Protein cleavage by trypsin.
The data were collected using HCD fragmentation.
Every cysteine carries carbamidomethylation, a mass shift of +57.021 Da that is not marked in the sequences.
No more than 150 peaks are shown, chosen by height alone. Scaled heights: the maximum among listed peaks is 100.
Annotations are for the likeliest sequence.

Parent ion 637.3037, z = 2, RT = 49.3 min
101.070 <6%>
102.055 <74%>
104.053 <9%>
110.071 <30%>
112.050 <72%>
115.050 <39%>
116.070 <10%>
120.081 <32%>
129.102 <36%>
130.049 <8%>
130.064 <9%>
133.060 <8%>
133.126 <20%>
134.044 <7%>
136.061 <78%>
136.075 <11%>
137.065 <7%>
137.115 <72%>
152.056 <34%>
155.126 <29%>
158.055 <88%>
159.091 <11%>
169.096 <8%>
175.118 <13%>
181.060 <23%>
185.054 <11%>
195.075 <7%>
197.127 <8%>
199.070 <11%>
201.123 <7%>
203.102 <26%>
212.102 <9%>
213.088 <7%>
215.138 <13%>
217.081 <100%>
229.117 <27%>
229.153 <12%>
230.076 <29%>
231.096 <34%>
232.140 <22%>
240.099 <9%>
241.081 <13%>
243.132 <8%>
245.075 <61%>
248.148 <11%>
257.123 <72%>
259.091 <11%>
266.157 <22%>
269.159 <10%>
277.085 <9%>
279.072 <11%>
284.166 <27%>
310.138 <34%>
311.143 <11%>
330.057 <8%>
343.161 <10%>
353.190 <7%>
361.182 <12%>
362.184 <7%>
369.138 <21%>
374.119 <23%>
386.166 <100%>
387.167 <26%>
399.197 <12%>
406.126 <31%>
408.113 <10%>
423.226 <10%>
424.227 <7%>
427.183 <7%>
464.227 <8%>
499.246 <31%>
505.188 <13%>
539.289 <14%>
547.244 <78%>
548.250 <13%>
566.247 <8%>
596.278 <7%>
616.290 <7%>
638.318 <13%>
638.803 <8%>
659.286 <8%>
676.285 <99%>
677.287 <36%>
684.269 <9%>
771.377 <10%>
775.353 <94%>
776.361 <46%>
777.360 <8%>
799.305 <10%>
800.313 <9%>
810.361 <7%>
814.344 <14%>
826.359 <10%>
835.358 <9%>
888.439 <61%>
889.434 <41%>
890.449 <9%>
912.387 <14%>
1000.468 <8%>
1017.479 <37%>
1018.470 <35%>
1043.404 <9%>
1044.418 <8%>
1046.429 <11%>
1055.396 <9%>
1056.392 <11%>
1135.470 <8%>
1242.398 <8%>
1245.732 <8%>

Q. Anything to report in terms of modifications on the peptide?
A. Reportable modification: yes; carbamylation on the N-terminus.

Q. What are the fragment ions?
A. 102.055: imm(E); 158.055: b1; 175.118: y1; 232.140: y2; 240.099: b2-17; 257.123: b2; 361.182: y3; 369.138: b3-17; 386.166: b3; 387.167: b3 iso1; 499.246: b4; 547.244: y5; 548.250: y5 iso1; 676.285: y6; 677.287: y6 iso1; 775.353: y7; 776.361: y7 iso1; 777.360: y7 iso2; 888.439: y8; 889.434: y8 iso1; 1017.479: y9

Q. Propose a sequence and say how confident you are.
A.
1) [Carbamyl]-NVELVEGEEGR [99%]

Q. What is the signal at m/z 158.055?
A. Ion b1 is the peak at m/z 158.055: the first residue (N), charge 1+.